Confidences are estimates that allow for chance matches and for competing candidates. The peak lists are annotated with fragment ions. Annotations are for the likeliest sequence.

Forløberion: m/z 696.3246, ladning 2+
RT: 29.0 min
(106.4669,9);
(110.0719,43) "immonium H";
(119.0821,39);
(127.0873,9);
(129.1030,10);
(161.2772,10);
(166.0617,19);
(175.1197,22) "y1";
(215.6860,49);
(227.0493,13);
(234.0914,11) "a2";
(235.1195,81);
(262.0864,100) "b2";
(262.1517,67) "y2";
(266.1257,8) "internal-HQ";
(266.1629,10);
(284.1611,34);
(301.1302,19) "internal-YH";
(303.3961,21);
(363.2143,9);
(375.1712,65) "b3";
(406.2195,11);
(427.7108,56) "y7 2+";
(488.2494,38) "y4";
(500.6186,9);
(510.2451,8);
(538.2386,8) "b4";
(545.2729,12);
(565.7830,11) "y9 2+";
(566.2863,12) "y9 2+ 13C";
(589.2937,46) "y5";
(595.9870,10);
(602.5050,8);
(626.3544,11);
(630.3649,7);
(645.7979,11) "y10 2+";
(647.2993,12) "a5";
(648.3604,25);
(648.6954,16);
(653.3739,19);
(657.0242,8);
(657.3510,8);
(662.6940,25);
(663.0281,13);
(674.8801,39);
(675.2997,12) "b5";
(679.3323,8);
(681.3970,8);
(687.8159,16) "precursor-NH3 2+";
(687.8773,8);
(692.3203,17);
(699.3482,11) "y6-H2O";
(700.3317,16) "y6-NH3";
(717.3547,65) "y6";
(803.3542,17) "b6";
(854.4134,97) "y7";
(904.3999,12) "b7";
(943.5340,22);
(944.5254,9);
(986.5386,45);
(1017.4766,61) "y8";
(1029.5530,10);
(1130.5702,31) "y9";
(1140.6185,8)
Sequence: TC[Carbamidomethyl]LYHQTPESR - firm, 99%
Calculated monoisotopic mass: 1390.6299 Da
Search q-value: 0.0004
Source protein: Transcription termination factor FttA (fttA, Q6LZD5)
Residues: 194-204
Organism: Methanococcus maripaludis

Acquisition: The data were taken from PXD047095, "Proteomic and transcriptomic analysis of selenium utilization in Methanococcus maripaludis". Sampled organism(s): Methanococcus maripaludis. Sample conditions: strain: JJ (DSM 2067); genome: CP026606; material: cells; medium: McSe medium. Digest: trypsin. Run on Q Exactive, fragmented with HCD.